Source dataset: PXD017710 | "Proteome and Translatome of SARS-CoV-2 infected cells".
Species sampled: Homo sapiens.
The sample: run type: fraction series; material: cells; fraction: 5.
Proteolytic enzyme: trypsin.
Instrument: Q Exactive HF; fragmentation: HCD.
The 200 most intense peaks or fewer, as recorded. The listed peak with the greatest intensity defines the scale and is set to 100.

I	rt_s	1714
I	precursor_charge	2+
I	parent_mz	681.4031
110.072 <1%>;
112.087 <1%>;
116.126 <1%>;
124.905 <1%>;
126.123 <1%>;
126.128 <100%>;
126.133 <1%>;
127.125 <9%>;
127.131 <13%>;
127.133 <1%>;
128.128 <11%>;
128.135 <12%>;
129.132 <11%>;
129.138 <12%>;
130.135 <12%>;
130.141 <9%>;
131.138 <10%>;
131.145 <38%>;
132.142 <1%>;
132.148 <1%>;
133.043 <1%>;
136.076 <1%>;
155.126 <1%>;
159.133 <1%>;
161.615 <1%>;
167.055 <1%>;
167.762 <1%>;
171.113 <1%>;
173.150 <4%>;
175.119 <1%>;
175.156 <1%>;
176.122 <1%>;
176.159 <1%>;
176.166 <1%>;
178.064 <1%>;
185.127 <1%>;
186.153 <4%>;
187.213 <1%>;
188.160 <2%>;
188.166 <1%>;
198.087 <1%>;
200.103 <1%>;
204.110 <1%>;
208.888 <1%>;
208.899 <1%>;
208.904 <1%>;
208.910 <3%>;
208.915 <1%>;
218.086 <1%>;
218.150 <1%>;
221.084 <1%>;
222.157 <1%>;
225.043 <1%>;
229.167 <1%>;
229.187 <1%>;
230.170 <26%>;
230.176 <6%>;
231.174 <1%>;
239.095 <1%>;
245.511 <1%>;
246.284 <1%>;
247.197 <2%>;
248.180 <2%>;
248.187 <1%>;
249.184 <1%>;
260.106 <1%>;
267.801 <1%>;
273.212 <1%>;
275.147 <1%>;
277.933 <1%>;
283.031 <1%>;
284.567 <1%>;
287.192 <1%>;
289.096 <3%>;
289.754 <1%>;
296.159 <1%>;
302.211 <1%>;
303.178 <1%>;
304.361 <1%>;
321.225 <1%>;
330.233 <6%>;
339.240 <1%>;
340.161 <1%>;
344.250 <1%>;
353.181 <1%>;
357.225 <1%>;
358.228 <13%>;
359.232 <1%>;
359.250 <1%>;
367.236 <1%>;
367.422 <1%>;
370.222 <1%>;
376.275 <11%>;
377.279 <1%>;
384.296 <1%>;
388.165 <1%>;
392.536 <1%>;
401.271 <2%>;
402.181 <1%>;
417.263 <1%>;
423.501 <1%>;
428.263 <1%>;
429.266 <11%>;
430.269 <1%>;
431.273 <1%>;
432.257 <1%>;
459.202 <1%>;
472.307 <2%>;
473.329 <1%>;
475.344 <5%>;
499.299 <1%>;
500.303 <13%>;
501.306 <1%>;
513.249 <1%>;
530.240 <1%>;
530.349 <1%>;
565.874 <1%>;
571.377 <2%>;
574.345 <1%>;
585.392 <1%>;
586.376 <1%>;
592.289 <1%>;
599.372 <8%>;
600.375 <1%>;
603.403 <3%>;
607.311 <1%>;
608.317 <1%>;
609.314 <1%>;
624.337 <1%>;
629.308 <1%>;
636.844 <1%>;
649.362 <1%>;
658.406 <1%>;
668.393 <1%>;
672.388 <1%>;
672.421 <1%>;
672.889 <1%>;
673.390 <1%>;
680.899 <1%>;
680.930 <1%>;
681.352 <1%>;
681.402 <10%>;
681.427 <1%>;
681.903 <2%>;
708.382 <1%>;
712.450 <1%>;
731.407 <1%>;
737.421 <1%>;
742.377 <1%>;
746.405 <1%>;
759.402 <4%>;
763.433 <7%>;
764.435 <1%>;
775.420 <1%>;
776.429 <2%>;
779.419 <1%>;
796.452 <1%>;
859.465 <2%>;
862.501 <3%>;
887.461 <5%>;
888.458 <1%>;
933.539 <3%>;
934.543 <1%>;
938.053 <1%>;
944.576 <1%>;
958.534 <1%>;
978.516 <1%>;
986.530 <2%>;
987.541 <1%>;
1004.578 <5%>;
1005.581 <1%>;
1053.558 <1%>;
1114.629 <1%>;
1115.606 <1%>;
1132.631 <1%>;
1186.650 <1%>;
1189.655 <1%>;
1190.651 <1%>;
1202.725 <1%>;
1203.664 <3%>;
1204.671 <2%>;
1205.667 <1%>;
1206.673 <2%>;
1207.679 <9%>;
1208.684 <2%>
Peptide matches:
1) [+229.1629]-QAAVC[+57.0215]QVK[+229.1629] (very strong)
Modified residues: a TMT 6/10/11-plex tag on the N-terminus, carbamidomethylation on C5 and a TMT 6/10/11-plex tag on K8
Precursor error: +1.0 ppm
Intensity explained: 80%
Cleavages seen: 7 of 7
Protein's organism: Homo sapiens
Annotation:
| m/z | ion |
|---|---|
| 126.12 | reporter ion |
| 126.13 | reporter ion |
| 126.13 | reporter ion |
| 127.13 | reporter ion |
| 127.13 | reporter ion |
| 127.13 | reporter ion |
| 128.13 | reporter ion |
| 128.14 | reporter ion |
| 129.13 | reporter ion |
| 129.14 | reporter ion |
| 130.14 | reporter ion |
| 130.14 | reporter ion |
| 131.14 | reporter ion |
| 131.15 | reporter ion |
| 132.14 | reporter ion 13C |
| 132.15 | reporter ion 13C |
| 133.04 | imm C(cam) |
| 171.11 | int AV |
| 230.17 | intact tag |
| 231.17 | intact tag 13C |
| 260.11 | int VC[+57.0215] |
| 289.10 | int C[+57.0215]Q |
| 330.23 | a1 |
| 358.23 | b1 |
| 359.23 | b1 13C |
| 359.25 | y1-NH3 |
| 376.28 | y1 |
| 377.28 | y1 13C |
| 388.17 | int VC[+57.0215]Q |
| 401.27 | a2 |
| 402.18 | int AAVC[+57.0215] |
| 429.27 | b2 |
| 430.27 | b2 13C |
| 459.20 | int AVC[+57.0215]Q |
| 472.31 | a3 |
| 475.34 | y2 |
| 500.30 | b3 |
| 501.31 | b3 13C |
| 571.38 | a4 |
| 585.39 | y3-H2O |
| 586.38 | y3-NH3 |
| 599.37 | b4 |
| 600.38 | b4 13C |
| 603.40 | y3 |
| 672.89 | precursor-NH3(2+) |
| 673.39 | precursor-NH3(2+) 13C |
| 681.40 | precursor(2+) |
| 681.90 | precursor(2+) 13C |
| 731.41 | a5 |
| 742.38 | b5-NH3 |
| 746.41 | y4-NH3 |
| 759.40 | b5 |
| 763.43 | y4 |
| 764.44 | y4 13C |
| 859.47 | a6 |
| 862.50 | y5 |
| 887.46 | b6 |
| 888.46 | b6 13C |
| 933.54 | y6 |
| 934.54 | y6 13C |
| 958.53 | a7 |
| 986.53 | b7 |
| 987.54 | b7 13C |
| 1004.58 | y7 |
| 1005.58 | y7 13C |